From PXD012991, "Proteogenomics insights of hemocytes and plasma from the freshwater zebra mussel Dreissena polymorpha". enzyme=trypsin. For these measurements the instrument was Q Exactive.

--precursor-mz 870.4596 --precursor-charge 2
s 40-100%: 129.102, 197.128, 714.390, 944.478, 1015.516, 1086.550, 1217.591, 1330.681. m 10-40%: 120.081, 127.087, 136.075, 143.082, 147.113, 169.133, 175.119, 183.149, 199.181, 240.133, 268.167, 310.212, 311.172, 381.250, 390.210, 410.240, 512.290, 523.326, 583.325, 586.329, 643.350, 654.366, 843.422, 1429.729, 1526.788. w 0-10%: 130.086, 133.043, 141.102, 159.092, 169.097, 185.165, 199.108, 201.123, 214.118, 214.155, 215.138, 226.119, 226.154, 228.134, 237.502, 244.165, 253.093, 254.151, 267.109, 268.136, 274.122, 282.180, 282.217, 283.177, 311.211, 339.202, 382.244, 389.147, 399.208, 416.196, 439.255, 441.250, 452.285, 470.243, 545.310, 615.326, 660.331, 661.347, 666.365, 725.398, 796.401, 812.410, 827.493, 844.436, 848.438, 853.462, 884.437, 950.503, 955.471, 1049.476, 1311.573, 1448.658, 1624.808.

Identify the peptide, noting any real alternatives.
AAAPVIMAATEAGPVGGTR
Estimated probability: 0.99

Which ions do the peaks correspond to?
y13 = 1217.591; y12 = 1086.550; y11 = 1015.516; y10 = 944.478; int PV = 197.128; y8 = 714.390; y14 = 1330.681; y7 = 643.350; int PV-CO = 169.133; int PVI = 310.212; y1 = 175.119; y9 = 843.422; int PVIMAA = 583.325; int APV = 268.167; b5 = 410.240; int PVIMA = 512.290; y6 = 586.329; b7 = 654.366; y16 = 1526.788; y4 = 390.210; int AAP = 240.133; b2 = 143.082; y15 = 1429.729; b4 = 311.172; b6 = 523.326; int APVI = 381.250; int AP = 169.097; int PVIM = 441.250; int AAPV = 339.202; int AGP = 226.119; b3 = 214.118; int MAA = 274.122; b8 = 725.398; a5 = 382.244; a4 = 283.177; int AP-CO = 141.102; int GPV = 254.151

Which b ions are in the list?
b2, b3, b4, b5, b6, b7 and b8.